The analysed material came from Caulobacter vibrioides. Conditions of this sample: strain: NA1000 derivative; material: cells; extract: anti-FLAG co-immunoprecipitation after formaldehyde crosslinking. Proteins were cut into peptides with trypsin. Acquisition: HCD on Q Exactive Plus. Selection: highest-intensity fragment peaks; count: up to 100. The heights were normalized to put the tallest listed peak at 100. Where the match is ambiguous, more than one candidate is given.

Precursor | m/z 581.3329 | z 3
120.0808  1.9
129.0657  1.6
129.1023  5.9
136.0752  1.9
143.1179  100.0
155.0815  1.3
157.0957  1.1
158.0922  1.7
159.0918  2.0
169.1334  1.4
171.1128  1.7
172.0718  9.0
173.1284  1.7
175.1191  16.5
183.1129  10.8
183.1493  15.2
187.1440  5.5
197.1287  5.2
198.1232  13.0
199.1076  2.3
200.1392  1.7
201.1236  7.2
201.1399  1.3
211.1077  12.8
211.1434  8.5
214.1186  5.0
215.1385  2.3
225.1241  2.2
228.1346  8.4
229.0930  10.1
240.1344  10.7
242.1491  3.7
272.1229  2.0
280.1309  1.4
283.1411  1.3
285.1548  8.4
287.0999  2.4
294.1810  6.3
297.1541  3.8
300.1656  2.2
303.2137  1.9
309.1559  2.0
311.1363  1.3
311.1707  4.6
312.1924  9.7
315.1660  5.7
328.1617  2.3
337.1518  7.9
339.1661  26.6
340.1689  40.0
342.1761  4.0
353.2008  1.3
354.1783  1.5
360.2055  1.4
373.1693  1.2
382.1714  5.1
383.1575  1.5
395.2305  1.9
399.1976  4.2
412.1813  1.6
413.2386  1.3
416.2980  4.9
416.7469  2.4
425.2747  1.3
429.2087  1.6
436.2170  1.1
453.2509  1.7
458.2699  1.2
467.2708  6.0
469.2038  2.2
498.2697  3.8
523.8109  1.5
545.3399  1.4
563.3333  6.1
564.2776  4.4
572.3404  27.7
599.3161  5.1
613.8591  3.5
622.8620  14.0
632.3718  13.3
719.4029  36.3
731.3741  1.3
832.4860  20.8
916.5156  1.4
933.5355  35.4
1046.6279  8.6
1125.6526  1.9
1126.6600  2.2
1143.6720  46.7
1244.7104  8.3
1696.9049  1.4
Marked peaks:
m/z 175.1191: y1
m/z 303.2137: y2
m/z 416.2980: y3
m/z 545.3399: y4
m/z 632.3718: y5
m/z 719.4029: y6
m/z 360.2055: y6 2+
m/z 832.4860: y7
m/z 416.7469: y7 2+
m/z 933.5355: y8
m/z 467.2708: y8 2+
m/z 1046.6279: y9
m/z 523.8109: y9 2+
m/z 1143.6720: y10
m/z 572.3404: y10 2+
m/z 1244.7104: y11
m/z 622.8620: y11 2+
m/z 171.1128: b1
m/z 285.1548: b2
m/z 342.1761: b3
m/z 399.1976: b4
m/z 498.2697: b5
m/z 599.3161: b6
m/z 158.0922: y1-NH3
m/z 200.1392: y3-NH3 2+
m/z 916.5156: y8-NH3
m/z 458.2699: y8-H2O 2+
m/z 1125.6526: y10-H2O
m/z 563.3333: y10-H2O 2+
m/z 613.8591: y11-H2O 2+
m/z 382.1714: b4-NH3
m/z 143.1179: a1
m/z 129.1023: internal-GV-CO
m/z 157.0957: internal-GV
m/z 172.0718: internal-NG
m/z 173.1284: internal-VT-CO
m/z 183.1129: internal-VT-H2O
m/z 183.1493: internal-PL-CO
m/z 187.1440: internal-LT-CO
m/z 197.1287: internal-LT-H2O
m/z 199.1076: internal-TP
m/z 201.1236: internal-VT
m/z 211.1434: internal-PL
m/z 214.1186: internal-GGV
m/z 215.1385: internal-LT
m/z 229.0930: internal-NGG
m/z 294.1810: internal-TPL-H2O
m/z 312.1924: internal-TPL
m/z 315.1660: internal-GGVT
m/z 328.1617: internal-NGGV
m/z 413.2386: internal-TPLT
m/z 425.2747: internal-PLTL
m/z 1126.6600: y10-H2O 13C
Putative IDs:
* [Carbamidomethyl]-LNGGVTPLTLSSELKR | 85%
Chemical formula: C75H132N22O25 | Cleavages seen: 15 of 15 | Protein: Soluble lytic murein transglycosylase SdpA (sdpA, A0A0H3C7P1) | Taxon: Caulobacter vibrioides | Observed mass: 1740.977 Da